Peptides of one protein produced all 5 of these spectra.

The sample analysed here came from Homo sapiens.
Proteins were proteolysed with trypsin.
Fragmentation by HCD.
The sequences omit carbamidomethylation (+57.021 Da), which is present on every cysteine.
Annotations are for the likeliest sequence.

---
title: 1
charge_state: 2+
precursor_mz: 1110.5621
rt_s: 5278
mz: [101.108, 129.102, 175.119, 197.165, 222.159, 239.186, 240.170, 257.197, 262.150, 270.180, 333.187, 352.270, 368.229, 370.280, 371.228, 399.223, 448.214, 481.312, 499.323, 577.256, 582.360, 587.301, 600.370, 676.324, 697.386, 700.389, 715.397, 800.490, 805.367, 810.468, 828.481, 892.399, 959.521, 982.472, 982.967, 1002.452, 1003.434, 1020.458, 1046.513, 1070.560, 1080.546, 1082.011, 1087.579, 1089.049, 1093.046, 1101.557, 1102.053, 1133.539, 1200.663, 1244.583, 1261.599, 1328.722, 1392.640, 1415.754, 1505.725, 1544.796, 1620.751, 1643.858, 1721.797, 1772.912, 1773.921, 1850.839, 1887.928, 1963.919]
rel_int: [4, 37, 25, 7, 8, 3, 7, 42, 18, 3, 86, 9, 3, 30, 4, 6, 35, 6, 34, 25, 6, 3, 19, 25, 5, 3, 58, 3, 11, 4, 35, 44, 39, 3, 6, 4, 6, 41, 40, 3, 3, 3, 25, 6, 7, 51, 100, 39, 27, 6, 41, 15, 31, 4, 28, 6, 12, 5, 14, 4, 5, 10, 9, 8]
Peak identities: {"175.119": "y1 +R", "262.150": "y2 +S", "333.187": "y3 +A", "448.214": "y4 +D", "577.256": "y5 +E", "676.324": "y6 +V", "805.367": "y7 +E", "892.399": "y8 +S", "1020.458": "y9 +Q", "1133.539": "y10 +L", "1261.599": "y11 +Q", "1392.640": "y12 +M", "1505.725": "y13 +L", "1620.751": "y14 +D", "1721.797": "y15 +T", "1850.839": "y16 +E", "1963.919": "y17 +L", "982.472": "y17^2+", "1046.513": "y18^2+ +K", "257.197": "b2 +KK", "370.280": "b3 +L", "499.323": "b4 +E", "600.370": "b5 +T", "715.397": "b6 +D", "828.481": "b7 +L", "959.521": "b8 +M", "1087.579": "b9 +Q", "1200.663": "b10 +L", "1328.722": "b11 +Q", "1415.754": "b12 +S", "1544.796": "b13 +E", "1643.858": "b14 +V", "1772.912": "b15 +E", "1887.928": "b16 +D", "1002.452": "y9-H2O", "1003.434": "y9-NH3", "1244.583": "y11-NH3", "239.186": "b2-H2O", "240.170": "b2-NH3", "352.270": "b3-H2O", "481.312": "b4-H2O", "582.360": "b5-H2O", "697.386": "b6-H2O", "810.468": "b7-H2O", "1070.560": "b9-NH3", "101.108": "a1", "800.490": "a7", "1101.557": "prec-H2O^2+", "1102.053": "prec-NH3^2+", "371.228": "int(KLE)", "982.967": "y17^2+ iso1", "1773.921": "b15 iso1"}
Call: KKLETDLMQLQSEVEDASR (secure)

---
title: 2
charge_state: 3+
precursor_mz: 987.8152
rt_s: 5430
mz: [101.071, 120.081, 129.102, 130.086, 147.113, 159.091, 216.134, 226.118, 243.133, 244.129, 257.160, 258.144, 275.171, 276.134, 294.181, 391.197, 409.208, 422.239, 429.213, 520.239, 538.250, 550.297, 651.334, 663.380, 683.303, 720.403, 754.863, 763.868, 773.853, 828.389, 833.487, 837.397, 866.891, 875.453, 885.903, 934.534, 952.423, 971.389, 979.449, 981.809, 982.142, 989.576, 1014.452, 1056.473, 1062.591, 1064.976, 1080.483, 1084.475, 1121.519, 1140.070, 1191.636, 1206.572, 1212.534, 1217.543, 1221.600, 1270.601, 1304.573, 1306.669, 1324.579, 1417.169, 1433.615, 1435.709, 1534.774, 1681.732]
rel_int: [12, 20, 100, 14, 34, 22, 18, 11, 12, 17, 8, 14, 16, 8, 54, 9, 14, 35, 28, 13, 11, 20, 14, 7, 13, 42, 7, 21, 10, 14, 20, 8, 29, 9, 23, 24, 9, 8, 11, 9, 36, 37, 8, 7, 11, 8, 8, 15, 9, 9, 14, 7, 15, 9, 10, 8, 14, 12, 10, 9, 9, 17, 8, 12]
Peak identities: {"147.113": "y1 +K", "275.171": "y2 +Q", "422.239": "y3 +F", "550.297": "y4 +Q", "663.380": "y5 +L", "720.403": "y6 +G", "833.487": "y7 +L", "934.534": "y8 +T", "1062.591": "y9 +Q", "1191.636": "y10 +E", "1306.669": "y11 +D", "1435.709": "y12 +E", "1534.774": "y13 +V", "875.453": "y15^2+ +SK", "1140.070": "y19^2+", "1221.600": "y20^2+ +Y", "1417.169": "y23^2+ +DFE", "244.129": "b2 +KD", "391.197": "b3 +F", "520.239": "b4 +E", "683.303": "b5 +Y", "971.389": "b7 +CQ", "1084.475": "b8 +L", "1212.534": "b9 +Q", "763.868": "b12^2+ +SKV", "828.389": "b13^2+ +E", "885.903": "b14^2+ +D", "1014.452": "b16^2+ +EQ", "1064.976": "b17^2+ +T", "1121.519": "b18^2+ +L", "1206.572": "b20^2+ +GL", "1270.601": "b21^2+ +Q", "129.102": "y1-H2O", "130.086": "y1-NH3", "257.160": "y2-H2O", "258.144": "y2-NH3", "226.118": "b2-H2O", "754.863": "b12-H2O^2+", "1056.473": "b17-NH3^2+", "216.134": "a2", "981.809": "prec-H2O^3+", "982.142": "prec-NH3^3+", "276.134": "int(QF)", "101.071": "imm(Q)", "120.081": "imm(F)"}
Call: KDFEYCQLQSKVEDEQTLGLQFQK (secure)

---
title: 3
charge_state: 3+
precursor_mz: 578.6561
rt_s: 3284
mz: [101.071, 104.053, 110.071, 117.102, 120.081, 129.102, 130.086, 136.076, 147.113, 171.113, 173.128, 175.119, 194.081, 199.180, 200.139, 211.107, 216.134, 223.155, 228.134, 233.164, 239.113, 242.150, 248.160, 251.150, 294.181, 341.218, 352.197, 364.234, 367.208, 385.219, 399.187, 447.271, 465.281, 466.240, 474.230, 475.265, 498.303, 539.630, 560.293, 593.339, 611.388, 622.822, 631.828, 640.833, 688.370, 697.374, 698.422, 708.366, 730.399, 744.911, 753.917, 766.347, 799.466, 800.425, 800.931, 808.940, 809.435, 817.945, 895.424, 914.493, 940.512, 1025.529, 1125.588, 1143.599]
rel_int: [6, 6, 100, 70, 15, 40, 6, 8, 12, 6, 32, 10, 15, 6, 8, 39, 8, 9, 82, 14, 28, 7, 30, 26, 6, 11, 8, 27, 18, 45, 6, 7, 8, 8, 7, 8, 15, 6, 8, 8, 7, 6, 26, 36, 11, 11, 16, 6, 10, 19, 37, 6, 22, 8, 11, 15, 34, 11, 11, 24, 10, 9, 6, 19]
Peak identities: {"147.113": "y1 +K", "248.160": "y2 +T", "385.219": "y3 +H", "498.303": "y4 +I", "611.388": "y5 +L", "698.422": "y6 +S", "799.466": "y7 +T", "914.493": "y8 +N[+0.9840]", "1143.599": "y10 +TQ", "640.833": "y11^2+ +H", "697.374": "y12^2+ +L", "753.917": "y13^2+ +L", "817.945": "y14^2+ +Q", "228.134": "b2 +VQ", "341.218": "b3 +L", "129.102": "y1-H2O", "130.086": "y1-NH3", "367.208": "y3-H2O", "1025.529": "y9-NH3", "1125.588": "y10-H2O", "631.828": "y11-H2O^2+", "688.370": "y12-H2O^2+", "744.911": "y13-H2O^2+", "808.940": "y14-H2O^2+", "809.435": "y14-NH3^2+", "211.107": "b2-NH3", "200.139": "a2", "223.155": "int(LH-CO)", "239.113": "int(HT)", "242.150": "int(QL)", "251.150": "int(LH)", "352.197": "int(LHT)", "364.234": "int(LLH)", "465.281": "int(LLHT)", "101.071": "imm(Q)", "110.071": "imm(H)"}
Call: VQLLHTQN[+0.9840]TSLIHTK (secure)

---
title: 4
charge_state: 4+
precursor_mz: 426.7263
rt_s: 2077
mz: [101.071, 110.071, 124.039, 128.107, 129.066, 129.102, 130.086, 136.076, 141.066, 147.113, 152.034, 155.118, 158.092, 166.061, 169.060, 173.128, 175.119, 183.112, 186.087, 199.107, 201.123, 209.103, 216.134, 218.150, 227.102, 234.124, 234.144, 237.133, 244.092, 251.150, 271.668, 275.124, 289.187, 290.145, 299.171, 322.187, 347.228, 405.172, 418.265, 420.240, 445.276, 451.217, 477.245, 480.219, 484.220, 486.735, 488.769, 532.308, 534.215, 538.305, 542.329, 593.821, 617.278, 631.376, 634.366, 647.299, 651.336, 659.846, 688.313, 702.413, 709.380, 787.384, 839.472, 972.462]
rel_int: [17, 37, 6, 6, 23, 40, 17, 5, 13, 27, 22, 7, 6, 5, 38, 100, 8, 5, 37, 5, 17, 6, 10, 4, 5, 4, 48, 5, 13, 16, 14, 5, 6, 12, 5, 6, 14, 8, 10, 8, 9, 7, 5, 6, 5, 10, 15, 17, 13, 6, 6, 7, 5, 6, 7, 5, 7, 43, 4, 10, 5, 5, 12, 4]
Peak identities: {"147.113": "y1 +K", "234.144": "y2 +S", "347.228": "y3 +L", "418.265": "y4 +A", "532.308": "y5 +N", "631.376": "y6 +V", "702.413": "y7 +A", "839.472": "y8 +H", "420.240": "y8^2+", "488.769": "y9^2+ +H", "538.305": "y10^2+ +V", "659.846": "y12^2+ +DQ", "709.380": "y13^2+ +V", "186.087": "b2 +GQ", "129.102": "y1-H2O", "130.086": "y1-NH3", "216.134": "y2-H2O", "201.123": "y4-NH3^2+", "593.821": "y11-NH3^2+", "651.336": "y12-NH3^2+", "169.060": "b2-NH3", "158.092": "a2", "209.103": "int(HA)", "237.133": "int(VH)", "244.092": "int(DQ)", "275.124": "int(HH)", "299.171": "int(NAL)", "480.219": "int(DQVH)", "101.071": "imm(Q)", "110.071": "imm(H)"}
Call: GQTVDQVHHAVNALSK (secure)
Probable co-eluting peptide: IAHLAQIEDDR/3 at m/z 427.56, with y1 175.119, y2 290.145, b3 322.187, y3 405.172, y4 534.215, b6 634.366, y5 647.299

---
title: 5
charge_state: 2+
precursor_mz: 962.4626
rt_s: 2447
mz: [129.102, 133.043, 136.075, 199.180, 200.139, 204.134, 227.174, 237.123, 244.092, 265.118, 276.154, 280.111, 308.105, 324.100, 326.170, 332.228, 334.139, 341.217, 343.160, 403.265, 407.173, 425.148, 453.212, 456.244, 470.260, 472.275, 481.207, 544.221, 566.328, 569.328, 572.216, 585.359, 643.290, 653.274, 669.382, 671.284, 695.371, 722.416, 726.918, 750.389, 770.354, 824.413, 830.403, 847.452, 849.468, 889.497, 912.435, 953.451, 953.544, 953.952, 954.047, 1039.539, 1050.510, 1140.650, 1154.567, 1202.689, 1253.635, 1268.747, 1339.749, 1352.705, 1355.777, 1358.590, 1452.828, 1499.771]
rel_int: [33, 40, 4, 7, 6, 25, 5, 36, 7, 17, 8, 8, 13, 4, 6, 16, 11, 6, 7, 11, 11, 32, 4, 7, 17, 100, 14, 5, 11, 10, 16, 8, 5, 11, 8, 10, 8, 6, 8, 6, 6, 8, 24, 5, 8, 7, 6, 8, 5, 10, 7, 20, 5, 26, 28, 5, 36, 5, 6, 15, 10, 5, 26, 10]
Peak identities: {"204.134": "y2 +GK", "332.228": "y3 +K", "403.265": "y4 +A", "566.328": "y5 +Y", "695.371": "y6 +E", "824.413": "y7 +E", "1039.539": "y9 +SK", "1154.567": "y10 +D", "1253.635": "y11 +V", "1352.705": "y12 +V", "1499.771": "y13 +F", "750.389": "y13^2+", "830.403": "y14^2+ +C", "265.118": "b2 +TY", "425.148": "b3 +C", "572.216": "b4 +F", "671.284": "b5 +V", "770.354": "b6 +V", "1358.590": "b11", "129.102": "y1-H2O", "653.274": "b5-H2O", "237.123": "a2", "544.221": "a4", "643.290": "a5", "953.451": "prec-H2O^2+", "953.952": "prec-NH3^2+", "200.139": "int(AK)", "280.111": "int(CF-CO)", "308.105": "int(CF)", "324.100": "int(YC)", "407.173": "int(CFV)", "133.043": "imm(C(cam))", "136.075": "imm(Y)"}
Call: TYCFVVDSKEEYAKGK (secure)

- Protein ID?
  Myosin-3 (MYH3, P11055).